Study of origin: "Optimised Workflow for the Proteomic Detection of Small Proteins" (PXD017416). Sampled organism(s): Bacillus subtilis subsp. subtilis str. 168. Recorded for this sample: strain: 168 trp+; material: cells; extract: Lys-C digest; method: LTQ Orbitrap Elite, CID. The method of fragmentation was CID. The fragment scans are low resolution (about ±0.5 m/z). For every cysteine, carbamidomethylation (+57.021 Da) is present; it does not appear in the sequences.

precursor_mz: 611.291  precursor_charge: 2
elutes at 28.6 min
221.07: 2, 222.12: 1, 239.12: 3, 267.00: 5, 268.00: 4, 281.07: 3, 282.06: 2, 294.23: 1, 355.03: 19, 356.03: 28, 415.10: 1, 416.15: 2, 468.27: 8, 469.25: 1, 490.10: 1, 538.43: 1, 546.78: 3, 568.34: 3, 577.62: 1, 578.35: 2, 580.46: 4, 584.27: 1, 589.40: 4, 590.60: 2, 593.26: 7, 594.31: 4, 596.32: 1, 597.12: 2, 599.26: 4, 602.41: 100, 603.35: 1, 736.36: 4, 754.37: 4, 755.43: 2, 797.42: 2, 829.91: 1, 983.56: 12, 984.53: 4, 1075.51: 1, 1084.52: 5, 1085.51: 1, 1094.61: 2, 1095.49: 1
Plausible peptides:
* HTGELTDSSFK (prob. 0.99)
Chemical formula: C52H80N14O20 | Source protein: S-adenosylmethionine:tRNA ribosyltransferase-isomerase (queA, O32054) | Protein positions: 34-44 | Measured neutral mass: 1220.567 Da | Order not shown by the fragments: G3-D7
Identified fragments:
239.12: b2+
294.23: y2+
468.27: y4+
469.25: y4+ M+1
602.41: p-H2O++
736.36: b7-H2O+
754.37: b7+
755.43: b7+ M+1
983.56: y9+
984.53: y9+ M+1
1075.51: b10+
1084.52: y10+
1085.51: y10+ M+1